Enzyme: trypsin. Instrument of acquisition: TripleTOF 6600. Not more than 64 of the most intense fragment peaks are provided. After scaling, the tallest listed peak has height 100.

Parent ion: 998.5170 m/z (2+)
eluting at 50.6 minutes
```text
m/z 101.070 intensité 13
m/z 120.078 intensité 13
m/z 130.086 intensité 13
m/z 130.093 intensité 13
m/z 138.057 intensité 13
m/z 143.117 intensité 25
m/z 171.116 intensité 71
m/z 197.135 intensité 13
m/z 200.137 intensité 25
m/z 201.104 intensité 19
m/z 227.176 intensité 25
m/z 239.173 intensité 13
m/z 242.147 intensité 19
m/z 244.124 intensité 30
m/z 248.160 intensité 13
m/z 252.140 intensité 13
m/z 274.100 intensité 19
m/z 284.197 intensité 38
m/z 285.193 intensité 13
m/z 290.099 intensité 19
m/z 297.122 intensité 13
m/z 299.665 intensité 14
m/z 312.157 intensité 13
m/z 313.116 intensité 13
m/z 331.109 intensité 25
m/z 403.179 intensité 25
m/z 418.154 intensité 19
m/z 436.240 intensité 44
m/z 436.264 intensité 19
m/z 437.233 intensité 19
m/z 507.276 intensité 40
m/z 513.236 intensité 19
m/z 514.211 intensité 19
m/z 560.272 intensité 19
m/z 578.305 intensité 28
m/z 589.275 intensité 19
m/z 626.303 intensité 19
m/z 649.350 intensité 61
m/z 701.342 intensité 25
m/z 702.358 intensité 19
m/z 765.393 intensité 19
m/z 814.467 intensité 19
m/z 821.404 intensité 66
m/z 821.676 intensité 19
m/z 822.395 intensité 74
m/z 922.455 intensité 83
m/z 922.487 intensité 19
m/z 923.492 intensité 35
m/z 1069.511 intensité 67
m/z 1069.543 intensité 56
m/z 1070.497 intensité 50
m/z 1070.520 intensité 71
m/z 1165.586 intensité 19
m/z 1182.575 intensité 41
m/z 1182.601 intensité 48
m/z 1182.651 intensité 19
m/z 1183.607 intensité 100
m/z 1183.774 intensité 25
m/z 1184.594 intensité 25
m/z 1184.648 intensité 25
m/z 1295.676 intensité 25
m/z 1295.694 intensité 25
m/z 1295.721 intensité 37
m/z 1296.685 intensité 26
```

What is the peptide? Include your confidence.
GLLSSDQILFTGDAAASTTK - near certain, 99%

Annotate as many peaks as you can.
y(2): 248.160
y(4): 436.240
y(5): 507.276
y(6): 578.305
y(7): 649.350
y(9): 821.404
y(10): 922.455
y(11): 1069.511
y(12): 1182.601
y(13): 1295.676
b(2): 171.116
b(3): 284.197
b(7): 701.342
y(1)-NH3: 130.086
y(12)-NH3: 1165.586
a(2): 143.117
internal-TGD: 274.100
internal-SSD: 290.099
internal-LSSD: 403.179
internal-SSDQ: 418.154
immonium Q: 101.070
immonium F: 120.078
y(11) isotope: 1070.497
y(11) isotope: 1070.520
y(13) isotope: 1296.685

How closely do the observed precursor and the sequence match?
The calculated m/z equals 998.5153; accordingly, the error equals +1.7 ppm.

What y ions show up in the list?
y2, y4, y5, y6, y7, y9, y10, y11, y12 and y13.

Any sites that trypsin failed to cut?
The peptide contains none.